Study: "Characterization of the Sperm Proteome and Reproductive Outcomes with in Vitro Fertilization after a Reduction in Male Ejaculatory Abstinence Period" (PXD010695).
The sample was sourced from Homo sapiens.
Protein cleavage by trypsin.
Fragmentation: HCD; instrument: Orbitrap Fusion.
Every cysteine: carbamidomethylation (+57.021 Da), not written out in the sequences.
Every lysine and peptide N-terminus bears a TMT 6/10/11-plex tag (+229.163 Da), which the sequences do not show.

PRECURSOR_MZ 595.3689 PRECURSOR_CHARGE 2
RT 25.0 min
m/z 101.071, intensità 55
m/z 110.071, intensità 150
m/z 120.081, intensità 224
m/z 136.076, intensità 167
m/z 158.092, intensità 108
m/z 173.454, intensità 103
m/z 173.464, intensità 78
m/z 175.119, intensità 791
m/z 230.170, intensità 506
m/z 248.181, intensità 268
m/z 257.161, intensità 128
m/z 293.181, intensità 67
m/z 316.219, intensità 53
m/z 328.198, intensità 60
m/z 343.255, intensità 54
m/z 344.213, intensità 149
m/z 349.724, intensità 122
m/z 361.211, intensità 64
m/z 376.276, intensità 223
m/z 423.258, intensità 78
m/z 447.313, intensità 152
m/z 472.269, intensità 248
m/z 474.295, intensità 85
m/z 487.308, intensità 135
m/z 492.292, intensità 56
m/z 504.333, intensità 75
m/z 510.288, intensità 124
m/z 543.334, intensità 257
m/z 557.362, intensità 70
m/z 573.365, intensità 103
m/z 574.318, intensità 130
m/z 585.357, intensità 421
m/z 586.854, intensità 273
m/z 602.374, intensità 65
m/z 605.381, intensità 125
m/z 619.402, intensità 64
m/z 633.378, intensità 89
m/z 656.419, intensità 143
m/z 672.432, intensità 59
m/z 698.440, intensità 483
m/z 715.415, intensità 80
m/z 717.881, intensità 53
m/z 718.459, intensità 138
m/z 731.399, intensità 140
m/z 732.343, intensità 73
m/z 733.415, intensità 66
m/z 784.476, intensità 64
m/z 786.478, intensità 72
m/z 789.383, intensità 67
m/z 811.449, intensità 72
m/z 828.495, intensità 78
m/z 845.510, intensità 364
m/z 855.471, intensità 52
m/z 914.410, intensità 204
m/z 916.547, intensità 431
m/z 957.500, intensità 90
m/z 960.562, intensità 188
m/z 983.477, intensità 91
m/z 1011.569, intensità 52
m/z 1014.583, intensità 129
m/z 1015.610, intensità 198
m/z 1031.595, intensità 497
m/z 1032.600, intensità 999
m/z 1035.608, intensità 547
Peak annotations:
175.119 y1 +R
492.292 y4 +FAV
605.381 y5 +I
718.459 y6 +I
344.213 b1 +N
472.269 b2 +Q
585.357 b3 +I
698.440 b4 +I
845.510 b5 +F
916.547 b6 +A
1015.610 b7 +V
158.092 y1-NH3
257.161 y2-NH3
328.198 y3-NH3
316.219 a1
557.362 a3
586.854 p-NH3++
101.071 immonium Q
120.081 immonium F
230.170 whole tag
Proposed sequence: NQIIFAVR
Conf.: 99%
Alternatives: -
Modified residues: only the fixed ones
Molecular formula: C52[13C]4H93N14[15N]O13
Precursor mass error: +4.3 ppm
Explained intensity: 43%
Cleavages seen: 7 of 7
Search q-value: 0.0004
Source protein: Molybdopterin synthase sulfur carrier subunit (MOCS2, O96033)
Residues: 53-60
Organism: Homo sapiens
Order taken from the database: none